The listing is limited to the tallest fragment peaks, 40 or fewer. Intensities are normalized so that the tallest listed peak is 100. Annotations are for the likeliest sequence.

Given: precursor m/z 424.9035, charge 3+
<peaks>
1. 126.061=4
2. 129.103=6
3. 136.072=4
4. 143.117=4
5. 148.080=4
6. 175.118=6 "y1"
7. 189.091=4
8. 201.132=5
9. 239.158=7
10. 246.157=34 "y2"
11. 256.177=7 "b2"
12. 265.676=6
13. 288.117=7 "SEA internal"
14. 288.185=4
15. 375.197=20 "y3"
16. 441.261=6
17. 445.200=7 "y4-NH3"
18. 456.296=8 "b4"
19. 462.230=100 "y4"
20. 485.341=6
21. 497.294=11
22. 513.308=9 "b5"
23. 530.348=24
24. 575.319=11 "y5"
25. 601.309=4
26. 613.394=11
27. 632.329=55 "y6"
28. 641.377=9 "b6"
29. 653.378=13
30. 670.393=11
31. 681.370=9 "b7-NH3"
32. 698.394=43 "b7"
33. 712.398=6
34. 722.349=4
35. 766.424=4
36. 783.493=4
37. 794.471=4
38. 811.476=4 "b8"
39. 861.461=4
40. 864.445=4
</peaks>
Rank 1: VRVTGQGLSEAR [0.99]
Modifications: none | Mass error: -4.6 ppm | Observed mass: 1271.689 Da

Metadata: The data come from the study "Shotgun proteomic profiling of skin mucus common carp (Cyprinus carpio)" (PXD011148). The biological source of the sample is Cyprinus carpio. Experimental condition: material: skin mucus; treatment: non-exposed control; group: non-exposed control. Proteolysis: trypsin. The spectra were recorded on TripleTOF 5600.